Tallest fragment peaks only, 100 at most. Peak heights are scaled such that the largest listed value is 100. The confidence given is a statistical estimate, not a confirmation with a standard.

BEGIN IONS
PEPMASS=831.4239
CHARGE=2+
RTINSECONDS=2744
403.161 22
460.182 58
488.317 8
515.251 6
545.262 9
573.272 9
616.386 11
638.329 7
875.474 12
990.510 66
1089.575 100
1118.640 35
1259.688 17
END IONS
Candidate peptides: {"[-17.0265]-QYQGIVDC[+57.0215]VQTIVR": "firm, 99%"}
Elemental formula: C72H116N20O23S; Share of listed intensity explained: 84%; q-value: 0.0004; Order taken from the database: Q1-Q3, C8-V9, T11-R14
Peak identities:
ion	m/z
b3+	403.16
b4+	460.18
y4+	488.32
b5+	573.27
y5+	616.39
y7+	875.47
y8+	990.51
y9+	1089.58
y11+	1259.69

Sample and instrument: Sampled organism(s): Arabidopsis thaliana. Sample conditions: strain: Col-0; time: 2.5 weeks growth; medium: soil, 16 hour photoperiod. Digested with trypsin. The measurements were made on Q Exactive.